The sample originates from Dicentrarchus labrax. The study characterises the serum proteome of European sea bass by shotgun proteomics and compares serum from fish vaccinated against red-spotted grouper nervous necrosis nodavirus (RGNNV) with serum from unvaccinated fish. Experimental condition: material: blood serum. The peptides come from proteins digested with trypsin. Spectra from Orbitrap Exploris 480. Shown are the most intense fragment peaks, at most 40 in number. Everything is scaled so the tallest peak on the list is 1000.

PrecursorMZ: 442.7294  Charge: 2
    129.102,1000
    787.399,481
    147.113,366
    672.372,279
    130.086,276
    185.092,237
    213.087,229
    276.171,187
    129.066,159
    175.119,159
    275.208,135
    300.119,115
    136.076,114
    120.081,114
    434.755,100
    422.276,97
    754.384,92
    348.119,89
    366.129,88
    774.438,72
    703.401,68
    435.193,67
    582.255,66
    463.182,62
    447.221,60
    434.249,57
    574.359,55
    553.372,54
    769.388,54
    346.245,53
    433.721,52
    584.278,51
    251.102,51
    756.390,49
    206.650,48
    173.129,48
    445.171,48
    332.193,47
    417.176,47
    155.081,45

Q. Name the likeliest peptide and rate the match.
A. PDSYFKK [0.99]

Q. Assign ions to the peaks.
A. {"147.113": "y1+", "275.208": "y2+", "422.276": "y3+", "672.372": "y5+", "787.399": "y6+", "213.087": "b2+", "300.119": "b3+", "463.182": "b4+", "129.102": "y1-H2O+", "130.086": "y1-NH3+", "769.388": "y6-H2O+", "445.171": "b4-H2O+", "185.092": "a2+", "433.721": "parent-H2O++", "251.102": "int. SY", "276.171": "int. FK", "348.119": "int. DSY-H2O", "366.129": "int. DSY", "120.081": "imm(F)", "136.076": "imm(Y)"}

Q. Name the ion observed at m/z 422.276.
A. Assignment for m/z 422.276: y3+, i.e. the last 3 residues (FKK), charge 1+.

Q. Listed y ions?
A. y1, y2, y3, y5 and y6.

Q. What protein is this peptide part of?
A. Fibrinogen gamma chain (A0A8C4IIX8), residues 99 to 105 (shared; other genes: 1).